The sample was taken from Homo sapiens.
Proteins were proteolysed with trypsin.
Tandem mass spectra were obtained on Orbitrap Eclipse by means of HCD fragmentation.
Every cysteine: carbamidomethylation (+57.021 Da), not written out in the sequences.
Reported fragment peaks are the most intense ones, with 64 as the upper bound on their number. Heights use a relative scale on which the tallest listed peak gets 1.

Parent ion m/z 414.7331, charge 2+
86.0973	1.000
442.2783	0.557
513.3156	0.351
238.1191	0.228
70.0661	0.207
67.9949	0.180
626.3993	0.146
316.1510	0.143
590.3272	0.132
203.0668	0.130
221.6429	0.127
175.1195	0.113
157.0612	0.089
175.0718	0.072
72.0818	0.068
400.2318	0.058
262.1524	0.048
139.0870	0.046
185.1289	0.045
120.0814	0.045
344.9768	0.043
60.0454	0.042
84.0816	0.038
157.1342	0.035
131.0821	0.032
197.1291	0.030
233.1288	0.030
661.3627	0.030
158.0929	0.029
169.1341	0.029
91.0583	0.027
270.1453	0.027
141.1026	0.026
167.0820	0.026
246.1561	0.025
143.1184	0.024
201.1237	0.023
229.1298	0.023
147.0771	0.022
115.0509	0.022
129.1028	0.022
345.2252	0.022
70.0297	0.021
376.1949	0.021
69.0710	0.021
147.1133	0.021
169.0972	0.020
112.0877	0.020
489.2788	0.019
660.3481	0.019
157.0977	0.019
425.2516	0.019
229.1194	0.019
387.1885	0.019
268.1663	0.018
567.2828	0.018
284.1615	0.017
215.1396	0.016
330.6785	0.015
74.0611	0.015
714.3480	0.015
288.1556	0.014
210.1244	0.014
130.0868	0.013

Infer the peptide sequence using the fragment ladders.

A precursor at m/z 414.7331 with charge 2+ means a neutral mass of 827.452 Da.

y series, C-terminal residue first, counted from water plus a proton (19.018):
y1 175.1195: +156.1017 = R
y2 246.1561: +71.0366 = A
y3 345.2252: +99.0691 = V
y4 442.2783: +97.0531 = P
y5 513.3156: +71.0373 = A
y6 626.3993: +113.0837 = L/I
What remains between the final y ion and the whole peptide (MH+)? 202.06 = a gap, perhaps A + M, or D + S

b series read N-terminus first; origin at a proton (1.007):
b2 203.0668: +202.0595 = a gap, perhaps A + M, or D + S
b3 316.1510: +113.0842 = L/I
b4 387.1885: +71.0375 = A

Combined: <202.0595>LAPVAR. These steps give only the mass of each gap. Mass does not tell L from I, so L stands for either.

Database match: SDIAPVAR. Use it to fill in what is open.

Gap 202.0595 -> SD (202.059)
Calculated mass 827.450 Da; observed 827.452 Da.

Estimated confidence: confident, 99%
Matched peaks:
m/z 86.10: imm. L/I
m/z 442.28: y4
m/z 513.32: y5
m/z 70.07: imm. P
m/z 626.40: y6
m/z 316.15: b3
m/z 203.07: b2
m/z 221.64: y4^2
m/z 175.12: y1
m/z 175.07: a2
m/z 72.08: imm. V
m/z 185.13: int IA
m/z 60.05: a1
m/z 157.13: int IA-CO
m/z 197.13: int PV
m/z 158.09: y1-NH3
m/z 169.13: int PV-CO
m/z 141.10: int AP-CO
m/z 246.16: y2
m/z 201.12: int DI-CO
m/z 229.13: y2-NH3
m/z 345.23: y3
m/z 169.10: int AP
m/z 112.09: imm. R-NH3
m/z 425.25: y4-NH3
m/z 229.12: int DI
m/z 387.19: b4
m/z 268.17: int APV
m/z 288.16: a3